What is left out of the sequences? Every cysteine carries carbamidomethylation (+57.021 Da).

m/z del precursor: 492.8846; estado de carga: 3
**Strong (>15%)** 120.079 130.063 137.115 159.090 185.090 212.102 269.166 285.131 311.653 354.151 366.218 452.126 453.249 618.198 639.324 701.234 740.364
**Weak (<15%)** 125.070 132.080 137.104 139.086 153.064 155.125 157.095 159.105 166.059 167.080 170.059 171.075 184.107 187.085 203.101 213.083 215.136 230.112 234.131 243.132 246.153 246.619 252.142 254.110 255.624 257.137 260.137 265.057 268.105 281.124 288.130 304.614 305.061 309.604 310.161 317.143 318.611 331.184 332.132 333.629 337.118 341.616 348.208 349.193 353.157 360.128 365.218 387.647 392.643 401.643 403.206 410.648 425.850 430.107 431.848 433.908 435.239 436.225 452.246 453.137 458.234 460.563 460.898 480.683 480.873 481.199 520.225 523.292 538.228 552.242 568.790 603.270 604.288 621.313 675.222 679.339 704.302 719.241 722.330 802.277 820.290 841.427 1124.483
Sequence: FHS[Phospho]PSTTWSPNK[Label:13C(6)15N(2)] (confidence 99%)
Modified residues: phosphorylation on S3 and a heavy SILAC label on K12 | Elemental formula: C57[13C]6H90N15[15N]2O22P | Monoisotopic mass: 1475.6326 Da | Precursor mass error: -0.4 ppm | Explained intensity: 66% | From protein: Protein SCAF11 (SCAF11, Q99590) | Residues: 794-805 | Residues the ladder does not order: F1-H2, P4-S5
Ion assignments: 366.218: y3 | 453.249: y4 | 159.090: immonium W | 285.131: b2 | 639.324: y5 | 354.151: b3-H3PO4 | 137.115: y1-H2O | 452.126: b3 | 212.102: internal PN | 618.198: b5-H2O | 269.166: y2 | 120.079: immonium F | 311.653: y5-NH3^2 | 185.090: internal PS | 435.239: y4-H2O | 349.193: y3-NH3 | 260.137: internal TW-CO | 157.095: internal PS-CO | 155.125: y1 | 621.313: y5-H2O | 309.604: b5-H2O^2 | 288.130: internal TW | 167.080: internal PS-H2O | 257.137: a2 | 410.648: b7-H2O^2 | 719.241: b6-H2O | 305.061: internal HS[Phospho] | 348.208: y3-H2O | 841.427: y7 | 252.142: y2-NH3 | 265.057: internal S[Phospho]P | 436.225: y4-NH3 | 820.290: b7-H2O | 538.228: b5-H3PO4 | 360.128: b6-H2O^2 | 184.107: internal PN-CO | 453.137: internal S[Phospho]PST | 203.101: internal TT | 318.611: b5^2

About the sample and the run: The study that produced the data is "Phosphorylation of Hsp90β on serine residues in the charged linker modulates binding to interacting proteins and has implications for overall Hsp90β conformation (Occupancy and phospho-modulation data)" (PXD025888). Sample source (organism): Homo sapiens. Acquisition was done on Orbitrap Fusion.